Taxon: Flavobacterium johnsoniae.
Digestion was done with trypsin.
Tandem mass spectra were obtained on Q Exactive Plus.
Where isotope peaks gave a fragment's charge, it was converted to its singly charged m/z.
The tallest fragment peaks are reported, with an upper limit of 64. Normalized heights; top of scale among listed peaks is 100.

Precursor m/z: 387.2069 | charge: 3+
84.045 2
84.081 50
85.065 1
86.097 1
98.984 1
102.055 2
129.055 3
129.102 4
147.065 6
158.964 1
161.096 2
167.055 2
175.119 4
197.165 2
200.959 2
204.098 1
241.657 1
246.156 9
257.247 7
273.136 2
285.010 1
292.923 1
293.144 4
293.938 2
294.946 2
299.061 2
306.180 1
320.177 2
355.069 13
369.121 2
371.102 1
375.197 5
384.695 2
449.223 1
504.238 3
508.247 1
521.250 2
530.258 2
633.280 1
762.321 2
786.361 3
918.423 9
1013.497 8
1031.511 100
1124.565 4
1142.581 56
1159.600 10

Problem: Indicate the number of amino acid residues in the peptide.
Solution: 9 amino acid residues.

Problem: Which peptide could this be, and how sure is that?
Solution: KLREEEEAR - 0.99

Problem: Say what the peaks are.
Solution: 84.05 = imm(E-H2O), 84.08 = imm(K-NH3), 86.10 = imm(L/I), 102.06 = imm(E), 175.12 = y_1, 246.16 = y_2, 320.18 = b_5-NH3++, 375.20 = y_3, 384.70 = b_6-NH3++, 449.22 = b_7-NH3++, 504.24 = y_4, 633.28 = y_5, 762.32 = y_6, 918.42 = y_7, 1013.50 = y_8-H2O, 1031.51 = y_8, 1159.60 = p

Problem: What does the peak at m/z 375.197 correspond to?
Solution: Peak m/z 375.197 -> y_3: the last 3 residues (EAR), charge 1+.

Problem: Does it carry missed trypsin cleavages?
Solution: n = 2; after K1 and R3.

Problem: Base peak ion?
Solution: The signal at m/z 1031.511 is annotated y_8: the last 8 residues (LREEEEAR), charge 1+.

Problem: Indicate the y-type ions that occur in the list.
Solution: y1, y2, y3, y4, y5, y6, y7 and y8.